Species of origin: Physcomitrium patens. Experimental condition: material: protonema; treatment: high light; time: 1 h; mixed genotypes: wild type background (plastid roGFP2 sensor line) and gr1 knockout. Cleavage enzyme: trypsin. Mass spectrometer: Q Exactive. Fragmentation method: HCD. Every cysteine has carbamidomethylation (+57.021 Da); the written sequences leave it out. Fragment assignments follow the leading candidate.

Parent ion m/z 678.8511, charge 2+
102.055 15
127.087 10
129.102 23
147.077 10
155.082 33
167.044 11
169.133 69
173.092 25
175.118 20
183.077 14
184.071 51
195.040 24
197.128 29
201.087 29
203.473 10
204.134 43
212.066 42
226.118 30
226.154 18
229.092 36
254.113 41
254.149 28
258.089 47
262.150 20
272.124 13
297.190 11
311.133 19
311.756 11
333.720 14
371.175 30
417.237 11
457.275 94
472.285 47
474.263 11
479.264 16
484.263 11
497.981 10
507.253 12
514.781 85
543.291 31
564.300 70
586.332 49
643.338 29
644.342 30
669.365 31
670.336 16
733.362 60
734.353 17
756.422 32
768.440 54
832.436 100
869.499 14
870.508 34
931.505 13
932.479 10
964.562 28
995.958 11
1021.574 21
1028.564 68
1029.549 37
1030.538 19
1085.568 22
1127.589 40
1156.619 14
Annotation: 175.118 is y1 | 262.150 is y2 | 472.285 is y4 | 586.332 is y5 | 733.362 is y6 | 832.436 is y7 | 931.505 is y8 | 1028.564 is y9 | 514.781 is y9^2+ | 1085.568 is y10 | 543.291 is y10^2+ | 1156.619 is y11 | 201.087 is b2 | 272.124 is b3 | 669.365 is y6-64 | 768.440 is y7-64 | 964.562 is y9-64 | 1021.574 is y10-64 | 183.077 is b2-18 | 254.113 is b3-18 | 311.133 is b4-18 | 507.253 is b6-18 | 102.055 is a1 | 173.092 is a2 | 670.336 is p-17^2+ | 226.118 is int. AGP | 254.149 is int. GPV
Proposed peptide: EAAGPVVM(+15.99)NPISR
Confidence in the match: very strong
Molecular formula: C57H97N17O19S; Bonds covered: 10 of 12; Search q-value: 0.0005; Neutral mass: 1355.688 Da; Residues the ladder does not order: E1-A2, P10-I11